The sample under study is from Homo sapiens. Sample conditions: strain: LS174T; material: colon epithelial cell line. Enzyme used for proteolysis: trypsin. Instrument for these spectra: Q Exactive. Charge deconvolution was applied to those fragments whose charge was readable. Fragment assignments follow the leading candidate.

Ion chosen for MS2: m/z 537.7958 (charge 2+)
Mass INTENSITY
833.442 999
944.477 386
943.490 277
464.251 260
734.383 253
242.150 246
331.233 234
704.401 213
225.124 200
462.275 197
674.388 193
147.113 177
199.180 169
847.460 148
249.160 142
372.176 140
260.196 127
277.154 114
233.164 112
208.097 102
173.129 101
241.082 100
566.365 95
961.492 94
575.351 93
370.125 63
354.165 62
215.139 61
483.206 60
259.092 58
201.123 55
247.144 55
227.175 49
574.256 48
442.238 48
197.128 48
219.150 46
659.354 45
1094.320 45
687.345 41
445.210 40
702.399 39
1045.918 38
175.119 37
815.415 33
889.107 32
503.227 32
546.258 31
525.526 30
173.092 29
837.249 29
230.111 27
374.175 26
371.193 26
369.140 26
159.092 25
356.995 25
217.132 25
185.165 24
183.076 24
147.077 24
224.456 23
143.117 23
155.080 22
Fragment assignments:
* 147.113 = y1
* 225.124 = b2-NH3
* 241.082 = int EE-H2O
* 242.150 = b2
* 259.092 = int EE
* 260.196 = y2
* 331.233 = y3
* 354.165 = b3-NH3
* 371.193 = b3
* 372.176 = int EEL
* 374.175 = int ELM
* 445.210 = int ELMA
* 462.275 = y4
* 483.206 = b4-NH3
* 575.351 = y5
* 704.401 = y6
* 833.442 = y7
* 943.490 = y8-H2O
* 944.477 = y8-NH3
* 961.492 = y8
Possible identities:
1. LQEELMALK, probability 99%
Modified residues: none
Chemical formula: C47H83N11O15S
Precursor error: -1.9 ppm
Backbone bonds with an ion: 8 of 8
Source protein: Keratin, type I cytoskeletal 9 (KRT9, P35527)
Residues: 281-289
Species: Homo sapiens
Observed mass: 1073.577 Da
Termini: one end was not made by the enzyme